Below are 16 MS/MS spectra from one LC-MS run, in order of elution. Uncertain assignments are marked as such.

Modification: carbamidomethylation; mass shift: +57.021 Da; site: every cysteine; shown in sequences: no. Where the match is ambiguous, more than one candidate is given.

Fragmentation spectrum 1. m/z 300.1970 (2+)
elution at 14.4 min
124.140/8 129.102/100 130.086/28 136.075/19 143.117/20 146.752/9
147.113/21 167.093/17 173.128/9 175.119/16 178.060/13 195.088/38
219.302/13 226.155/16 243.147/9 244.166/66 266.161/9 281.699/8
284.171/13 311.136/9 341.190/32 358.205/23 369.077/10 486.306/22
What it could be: unassigned

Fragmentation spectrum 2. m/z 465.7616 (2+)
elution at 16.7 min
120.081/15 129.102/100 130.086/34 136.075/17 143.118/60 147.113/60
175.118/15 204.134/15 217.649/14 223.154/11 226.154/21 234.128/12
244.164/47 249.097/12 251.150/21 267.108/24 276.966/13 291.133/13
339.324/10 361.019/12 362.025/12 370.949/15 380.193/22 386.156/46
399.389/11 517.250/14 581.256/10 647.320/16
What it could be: unknown

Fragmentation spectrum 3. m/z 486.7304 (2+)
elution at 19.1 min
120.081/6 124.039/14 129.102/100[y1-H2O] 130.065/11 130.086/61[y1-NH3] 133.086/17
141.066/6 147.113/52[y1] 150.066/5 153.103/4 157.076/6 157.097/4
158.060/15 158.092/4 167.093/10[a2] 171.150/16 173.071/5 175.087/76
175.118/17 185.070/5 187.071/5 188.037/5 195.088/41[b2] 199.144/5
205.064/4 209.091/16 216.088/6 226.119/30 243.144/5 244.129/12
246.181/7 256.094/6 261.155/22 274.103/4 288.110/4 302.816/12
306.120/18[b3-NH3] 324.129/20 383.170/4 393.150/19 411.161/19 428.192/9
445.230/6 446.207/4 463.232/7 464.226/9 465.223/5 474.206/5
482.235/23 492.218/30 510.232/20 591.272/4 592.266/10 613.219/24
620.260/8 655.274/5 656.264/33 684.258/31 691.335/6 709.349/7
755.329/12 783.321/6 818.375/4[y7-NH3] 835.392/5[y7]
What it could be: {"HGQTEWSK": "weak"}

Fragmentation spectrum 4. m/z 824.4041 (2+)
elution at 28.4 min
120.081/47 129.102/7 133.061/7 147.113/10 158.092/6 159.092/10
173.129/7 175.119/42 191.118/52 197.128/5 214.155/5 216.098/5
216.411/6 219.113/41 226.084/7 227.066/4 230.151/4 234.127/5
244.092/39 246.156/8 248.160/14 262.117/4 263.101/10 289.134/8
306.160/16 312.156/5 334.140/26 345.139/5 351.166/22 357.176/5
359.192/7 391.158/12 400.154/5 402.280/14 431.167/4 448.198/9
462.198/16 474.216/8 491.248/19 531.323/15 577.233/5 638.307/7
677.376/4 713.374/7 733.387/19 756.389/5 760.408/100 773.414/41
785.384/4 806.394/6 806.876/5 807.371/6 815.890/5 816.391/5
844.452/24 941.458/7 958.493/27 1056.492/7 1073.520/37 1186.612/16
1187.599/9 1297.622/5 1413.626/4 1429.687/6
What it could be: unknown

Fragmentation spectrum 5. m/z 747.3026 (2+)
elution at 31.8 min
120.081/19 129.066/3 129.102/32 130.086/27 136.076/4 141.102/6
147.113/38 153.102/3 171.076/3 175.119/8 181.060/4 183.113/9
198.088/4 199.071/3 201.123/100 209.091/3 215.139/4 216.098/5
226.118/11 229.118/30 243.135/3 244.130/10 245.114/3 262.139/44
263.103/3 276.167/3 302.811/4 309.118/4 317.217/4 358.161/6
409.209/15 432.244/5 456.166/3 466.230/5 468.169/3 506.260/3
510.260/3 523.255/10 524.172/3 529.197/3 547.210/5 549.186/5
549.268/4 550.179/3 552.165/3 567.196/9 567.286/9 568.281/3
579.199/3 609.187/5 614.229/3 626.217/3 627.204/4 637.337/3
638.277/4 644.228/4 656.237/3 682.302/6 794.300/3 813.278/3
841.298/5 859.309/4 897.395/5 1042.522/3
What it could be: no peptide assigned

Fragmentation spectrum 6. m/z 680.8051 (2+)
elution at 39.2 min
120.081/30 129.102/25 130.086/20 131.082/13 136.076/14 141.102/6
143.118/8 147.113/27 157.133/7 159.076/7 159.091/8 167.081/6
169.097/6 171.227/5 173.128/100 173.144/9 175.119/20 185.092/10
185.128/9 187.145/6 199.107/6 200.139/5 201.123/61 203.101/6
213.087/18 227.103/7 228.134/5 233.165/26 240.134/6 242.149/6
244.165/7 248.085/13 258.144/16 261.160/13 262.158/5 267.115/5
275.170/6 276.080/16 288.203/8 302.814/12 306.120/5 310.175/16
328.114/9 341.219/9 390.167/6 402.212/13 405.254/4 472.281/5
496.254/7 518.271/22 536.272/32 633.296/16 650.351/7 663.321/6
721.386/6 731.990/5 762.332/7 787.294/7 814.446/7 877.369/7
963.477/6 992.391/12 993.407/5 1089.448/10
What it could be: no reliable match

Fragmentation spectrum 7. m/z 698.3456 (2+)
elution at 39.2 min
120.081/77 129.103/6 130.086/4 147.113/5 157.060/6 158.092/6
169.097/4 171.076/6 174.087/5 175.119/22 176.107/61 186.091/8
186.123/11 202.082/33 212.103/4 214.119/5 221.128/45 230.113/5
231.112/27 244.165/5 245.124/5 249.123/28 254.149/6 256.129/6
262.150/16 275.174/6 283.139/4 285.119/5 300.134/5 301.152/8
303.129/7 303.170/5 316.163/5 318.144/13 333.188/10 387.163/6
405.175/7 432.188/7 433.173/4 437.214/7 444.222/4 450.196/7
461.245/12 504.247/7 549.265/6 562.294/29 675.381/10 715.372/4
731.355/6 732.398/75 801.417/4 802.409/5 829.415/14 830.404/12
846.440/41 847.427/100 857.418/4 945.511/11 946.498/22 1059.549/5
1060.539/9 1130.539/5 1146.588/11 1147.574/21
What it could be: unknown
Some peaks fit a peptide that may have been co-isolated: FTSNVNGLTQASR, charge 2, m/z 697.85; its peaks: y1 (175.119), b2 (249.123), y2 (262.150), y3 (333.188), b4 (450.196), y4 (461.245), b5 (549.265), y5 (562.294), y6 (675.381), y7 (732.398), y8 (846.440), y9 (945.511), y10 (1059.549), y11 (1146.588)

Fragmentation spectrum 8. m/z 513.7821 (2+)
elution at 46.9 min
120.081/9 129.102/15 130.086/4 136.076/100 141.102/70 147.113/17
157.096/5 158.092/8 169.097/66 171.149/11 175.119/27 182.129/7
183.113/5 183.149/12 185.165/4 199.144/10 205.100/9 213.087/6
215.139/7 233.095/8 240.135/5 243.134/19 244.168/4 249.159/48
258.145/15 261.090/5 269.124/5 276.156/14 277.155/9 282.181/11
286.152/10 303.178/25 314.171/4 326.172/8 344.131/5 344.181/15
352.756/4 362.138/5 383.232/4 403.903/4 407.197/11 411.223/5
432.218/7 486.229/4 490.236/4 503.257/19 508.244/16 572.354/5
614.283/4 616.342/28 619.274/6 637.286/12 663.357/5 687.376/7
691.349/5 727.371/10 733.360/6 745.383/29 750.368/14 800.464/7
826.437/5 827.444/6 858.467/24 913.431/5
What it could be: unidentified
Some peaks fit a peptide that may have been co-isolated: LYIETMEK, charge 2, m/z 513.76; its peaks: y1 (147.113), y2 (276.156), b2 (277.155), y3 (407.197), y4 (508.244), y5 (637.286), y6 (750.368), y7 (913.431)

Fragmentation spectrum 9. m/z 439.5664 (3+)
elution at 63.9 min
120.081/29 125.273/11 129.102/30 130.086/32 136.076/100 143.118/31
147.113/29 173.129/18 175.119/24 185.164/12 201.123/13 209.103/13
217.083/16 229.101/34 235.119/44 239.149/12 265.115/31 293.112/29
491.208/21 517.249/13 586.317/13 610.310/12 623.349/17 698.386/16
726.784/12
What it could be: no confident match

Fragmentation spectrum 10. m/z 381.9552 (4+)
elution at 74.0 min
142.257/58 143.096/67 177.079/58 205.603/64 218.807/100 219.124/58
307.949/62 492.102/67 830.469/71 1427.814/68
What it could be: unidentified

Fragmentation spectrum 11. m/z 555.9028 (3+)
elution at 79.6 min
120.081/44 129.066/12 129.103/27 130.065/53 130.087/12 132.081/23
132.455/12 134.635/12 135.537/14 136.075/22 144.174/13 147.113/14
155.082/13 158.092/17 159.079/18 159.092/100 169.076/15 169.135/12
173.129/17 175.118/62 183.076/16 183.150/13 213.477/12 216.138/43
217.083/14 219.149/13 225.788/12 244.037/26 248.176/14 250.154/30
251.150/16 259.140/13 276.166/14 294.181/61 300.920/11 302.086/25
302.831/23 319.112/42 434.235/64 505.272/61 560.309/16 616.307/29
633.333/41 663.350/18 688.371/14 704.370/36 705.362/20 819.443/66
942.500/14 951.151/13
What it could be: no reliable match

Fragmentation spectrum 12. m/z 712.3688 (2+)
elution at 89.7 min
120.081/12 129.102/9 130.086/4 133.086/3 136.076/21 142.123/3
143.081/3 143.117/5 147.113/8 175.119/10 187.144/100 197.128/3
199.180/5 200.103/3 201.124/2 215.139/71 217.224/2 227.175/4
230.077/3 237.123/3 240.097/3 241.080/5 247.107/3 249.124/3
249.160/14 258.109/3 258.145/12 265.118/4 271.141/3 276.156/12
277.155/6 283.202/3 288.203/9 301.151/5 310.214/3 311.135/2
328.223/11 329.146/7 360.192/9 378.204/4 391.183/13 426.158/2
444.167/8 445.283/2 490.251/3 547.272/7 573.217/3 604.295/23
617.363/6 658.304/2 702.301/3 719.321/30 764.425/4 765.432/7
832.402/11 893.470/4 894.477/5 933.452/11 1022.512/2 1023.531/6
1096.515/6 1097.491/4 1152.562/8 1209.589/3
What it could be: no reliable match
Some peaks fit a peptide that may have been co-isolated: AAQEEEFSLELR, charge 2, m/z 711.35; its peaks: b2 (143.081), y1 (175.119), b3 (271.141), y2 (288.203), y5 (617.363), y6 (764.425), y7 (893.470), y8 (1022.512)

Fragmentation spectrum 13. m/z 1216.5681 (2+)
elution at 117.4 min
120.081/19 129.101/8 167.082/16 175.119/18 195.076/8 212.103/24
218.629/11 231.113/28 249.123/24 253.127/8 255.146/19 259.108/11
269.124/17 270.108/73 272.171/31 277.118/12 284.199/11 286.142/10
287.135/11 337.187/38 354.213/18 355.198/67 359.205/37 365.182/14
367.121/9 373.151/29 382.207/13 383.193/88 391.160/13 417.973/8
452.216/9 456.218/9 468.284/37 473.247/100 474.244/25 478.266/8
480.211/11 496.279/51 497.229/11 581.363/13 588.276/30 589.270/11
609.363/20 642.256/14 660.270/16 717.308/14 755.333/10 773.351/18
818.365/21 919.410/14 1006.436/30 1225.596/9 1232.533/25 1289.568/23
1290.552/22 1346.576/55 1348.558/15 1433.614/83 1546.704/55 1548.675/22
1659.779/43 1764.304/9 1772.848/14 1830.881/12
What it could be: no peptide assigned

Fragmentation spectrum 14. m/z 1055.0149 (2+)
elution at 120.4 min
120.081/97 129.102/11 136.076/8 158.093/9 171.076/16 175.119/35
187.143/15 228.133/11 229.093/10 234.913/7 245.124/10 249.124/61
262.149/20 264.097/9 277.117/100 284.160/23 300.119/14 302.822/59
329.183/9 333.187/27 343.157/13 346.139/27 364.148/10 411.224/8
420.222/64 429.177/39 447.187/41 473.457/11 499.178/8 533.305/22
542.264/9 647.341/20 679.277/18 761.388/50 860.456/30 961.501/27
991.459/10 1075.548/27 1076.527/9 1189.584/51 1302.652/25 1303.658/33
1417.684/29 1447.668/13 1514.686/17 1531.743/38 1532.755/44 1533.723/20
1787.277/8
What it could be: unknown

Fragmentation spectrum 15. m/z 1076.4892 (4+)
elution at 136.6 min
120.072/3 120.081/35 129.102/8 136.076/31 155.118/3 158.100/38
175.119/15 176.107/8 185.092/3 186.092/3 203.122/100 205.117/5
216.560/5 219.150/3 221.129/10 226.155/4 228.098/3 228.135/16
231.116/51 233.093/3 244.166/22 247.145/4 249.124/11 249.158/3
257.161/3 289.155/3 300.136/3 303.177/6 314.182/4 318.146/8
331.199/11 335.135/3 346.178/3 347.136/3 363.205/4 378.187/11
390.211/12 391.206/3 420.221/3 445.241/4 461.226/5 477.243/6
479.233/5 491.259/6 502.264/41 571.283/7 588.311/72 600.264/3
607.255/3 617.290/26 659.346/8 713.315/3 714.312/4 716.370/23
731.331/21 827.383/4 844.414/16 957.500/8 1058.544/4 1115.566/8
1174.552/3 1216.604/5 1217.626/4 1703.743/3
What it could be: no confident match

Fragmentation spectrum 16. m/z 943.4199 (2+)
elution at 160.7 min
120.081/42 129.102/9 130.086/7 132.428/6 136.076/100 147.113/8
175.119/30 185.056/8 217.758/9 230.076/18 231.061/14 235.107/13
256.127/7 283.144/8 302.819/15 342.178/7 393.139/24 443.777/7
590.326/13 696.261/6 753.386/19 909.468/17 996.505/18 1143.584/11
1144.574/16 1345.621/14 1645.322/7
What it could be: unknown

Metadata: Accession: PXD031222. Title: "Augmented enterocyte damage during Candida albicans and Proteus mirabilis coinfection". Species in the dataset: Candida albicans and Proteus mirabilis HI4320. The sample: strain: HI4320; medium: KBM cell culture medium; treatment: none (unconditioned medium); time: 5 h. Peptides were generated by digestion with trypsin. Instrument = Q Exactive HF.